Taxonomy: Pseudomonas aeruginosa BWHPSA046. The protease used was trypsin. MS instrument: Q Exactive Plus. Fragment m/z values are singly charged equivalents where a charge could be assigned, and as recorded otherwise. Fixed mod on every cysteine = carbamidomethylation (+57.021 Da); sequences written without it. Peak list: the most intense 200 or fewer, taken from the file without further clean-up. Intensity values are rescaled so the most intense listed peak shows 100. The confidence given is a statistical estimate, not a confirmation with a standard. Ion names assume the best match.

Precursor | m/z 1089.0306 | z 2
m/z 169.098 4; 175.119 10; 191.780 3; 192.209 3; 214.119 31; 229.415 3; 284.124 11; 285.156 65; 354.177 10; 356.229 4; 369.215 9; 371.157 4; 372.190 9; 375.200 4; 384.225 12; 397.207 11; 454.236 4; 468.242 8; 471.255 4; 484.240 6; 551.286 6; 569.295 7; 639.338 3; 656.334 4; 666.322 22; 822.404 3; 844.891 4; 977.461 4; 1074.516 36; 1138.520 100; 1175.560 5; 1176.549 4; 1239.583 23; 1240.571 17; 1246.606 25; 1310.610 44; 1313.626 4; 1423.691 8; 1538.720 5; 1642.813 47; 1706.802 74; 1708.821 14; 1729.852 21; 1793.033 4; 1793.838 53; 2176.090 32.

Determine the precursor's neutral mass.
Take the m/z, subtract 1.00728, multiply what remains by 2, and you get 2176.047 Da.

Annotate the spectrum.
175.119 is y1 +R, 375.200 is y3 +AE, 666.322 is y5 +YQ, 1138.520 is y9, 1239.583 is y10 +T, 1310.610 is y11 +A, 1423.691 is y12 +I, 1538.720 is y13 +D, 1706.802 is y15 +PA, 1793.838 is y16 +S, 214.119 is b2 +VN, 285.156 is b3 +A, 384.225 is b4 +V, 471.255 is b5 +S, 1074.516 is y9-CH4SO, 1246.606 is y11-CH4SO, 1642.813 is y15-CH4SO, 1729.852 is y16-CH4SO, 454.236 is b5-NH3, 551.286 is b6-NH3, 356.229 is a4, 169.098 is int. PA, 284.124 is int. PAD, 371.157 is int. SPAD, 372.190 is int. NAVS, 397.207 is int. PADI, 468.242 is int. PADIA, 569.295 is int. PADIAT

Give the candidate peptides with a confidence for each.
  VNAVSPADIATPM[+15.9949]LDYQAER	0.99